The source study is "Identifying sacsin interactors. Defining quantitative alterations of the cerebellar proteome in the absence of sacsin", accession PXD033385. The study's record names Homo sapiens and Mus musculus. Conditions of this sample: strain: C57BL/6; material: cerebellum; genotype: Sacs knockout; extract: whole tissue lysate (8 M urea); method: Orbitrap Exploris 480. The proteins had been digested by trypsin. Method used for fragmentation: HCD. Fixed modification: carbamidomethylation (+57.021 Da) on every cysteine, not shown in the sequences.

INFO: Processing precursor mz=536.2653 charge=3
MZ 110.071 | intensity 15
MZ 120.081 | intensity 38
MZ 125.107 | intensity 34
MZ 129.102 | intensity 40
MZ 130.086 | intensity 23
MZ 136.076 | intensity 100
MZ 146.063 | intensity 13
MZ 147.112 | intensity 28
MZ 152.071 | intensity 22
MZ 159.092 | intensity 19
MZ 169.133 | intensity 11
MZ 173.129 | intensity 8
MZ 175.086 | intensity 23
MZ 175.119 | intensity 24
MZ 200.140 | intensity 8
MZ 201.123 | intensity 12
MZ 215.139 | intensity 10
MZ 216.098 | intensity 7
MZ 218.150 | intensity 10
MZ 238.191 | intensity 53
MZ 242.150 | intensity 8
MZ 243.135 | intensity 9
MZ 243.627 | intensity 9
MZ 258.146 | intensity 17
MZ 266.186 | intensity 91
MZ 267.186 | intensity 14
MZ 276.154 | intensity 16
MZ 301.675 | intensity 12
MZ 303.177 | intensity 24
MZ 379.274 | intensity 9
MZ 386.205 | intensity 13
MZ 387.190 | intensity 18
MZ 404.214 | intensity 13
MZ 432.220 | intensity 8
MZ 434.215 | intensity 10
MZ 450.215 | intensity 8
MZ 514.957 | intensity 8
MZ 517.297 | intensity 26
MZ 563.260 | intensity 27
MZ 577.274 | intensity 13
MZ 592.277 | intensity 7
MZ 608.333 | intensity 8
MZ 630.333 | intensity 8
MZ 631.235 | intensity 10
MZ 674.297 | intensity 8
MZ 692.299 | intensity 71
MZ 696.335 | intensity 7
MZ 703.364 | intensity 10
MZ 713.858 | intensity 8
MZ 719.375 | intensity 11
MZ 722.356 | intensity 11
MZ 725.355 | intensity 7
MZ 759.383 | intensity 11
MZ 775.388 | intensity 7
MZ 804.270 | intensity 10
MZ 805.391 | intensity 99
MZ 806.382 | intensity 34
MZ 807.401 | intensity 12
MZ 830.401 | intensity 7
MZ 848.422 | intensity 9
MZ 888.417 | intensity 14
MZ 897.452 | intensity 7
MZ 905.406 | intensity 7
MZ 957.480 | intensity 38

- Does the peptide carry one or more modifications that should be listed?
  Yes, this peptide has oxidation on W8.

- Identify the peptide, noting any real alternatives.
    YNRPVEEW(ox)LQEK - 0.90

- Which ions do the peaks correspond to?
  147.112 [y1], 276.154 [y2], 404.214 [y3], 517.297 [y4], 719.375 [y5], 848.422 [y6], 722.356 [y11++], 434.215 [b3], 630.333 [b5], 759.383 [b6], 888.417 [b7], 129.102 [y1-H2O], 130.086 [y1-NH3], 258.146 [y2-H2O], 386.205 [y3-H2O], 387.190 [y3-NH3], 830.401 [y6-H2O], 713.858 [y11-NH3++], 136.076 [Y immonium], 159.092 [W immonium]

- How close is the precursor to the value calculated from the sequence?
  Expected m/z 536.2669; deviation -2.9 ppm.

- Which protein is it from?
  Neurexin-3 (Nrxn3, Q6P9K9, Mus musculus), residues 1224 to 1235 (shared; other genes: 1).

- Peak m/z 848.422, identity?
  Peak at m/z 848.422, assigned y6: the last 6 residues (EWLQEK), charge 1+.